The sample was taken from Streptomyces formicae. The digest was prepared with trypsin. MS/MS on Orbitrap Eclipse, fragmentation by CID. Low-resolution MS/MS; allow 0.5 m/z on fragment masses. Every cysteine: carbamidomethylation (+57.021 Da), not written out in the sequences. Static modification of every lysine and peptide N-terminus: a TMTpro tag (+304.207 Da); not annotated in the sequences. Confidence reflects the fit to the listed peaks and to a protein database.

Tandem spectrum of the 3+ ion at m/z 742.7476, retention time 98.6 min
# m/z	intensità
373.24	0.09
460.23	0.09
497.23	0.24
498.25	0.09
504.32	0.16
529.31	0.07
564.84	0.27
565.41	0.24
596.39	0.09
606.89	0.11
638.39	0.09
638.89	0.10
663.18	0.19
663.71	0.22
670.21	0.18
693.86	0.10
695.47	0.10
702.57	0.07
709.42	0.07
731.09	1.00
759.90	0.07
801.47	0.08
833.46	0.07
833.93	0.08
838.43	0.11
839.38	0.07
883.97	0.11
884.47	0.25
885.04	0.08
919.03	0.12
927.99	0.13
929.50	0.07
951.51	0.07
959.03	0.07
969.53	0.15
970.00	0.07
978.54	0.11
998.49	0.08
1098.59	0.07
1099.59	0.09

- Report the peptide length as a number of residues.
  Residues: 19.

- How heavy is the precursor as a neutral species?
  It is 2225.221 Da, since (m/z − 1.00728) × 3 gives that value.

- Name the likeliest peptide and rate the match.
  1) GAAPSLQQAFLELVGAHGR | 0.99

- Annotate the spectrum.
  497.23 = y5 | 596.39 = y6 | 709.42 = y7 | 838.43 = y8 | 951.51 = y9 | 1098.59 = y10 | 504.32 = b3 | 801.47 = b6 | 529.31 = b8^2+ | 564.84 = b9^2+ | 638.39 = b10^2+ | 759.90 = b12^2+ | 998.49 = b17^2+ | 498.25 = y5 M+1 | 839.38 = y8 M+1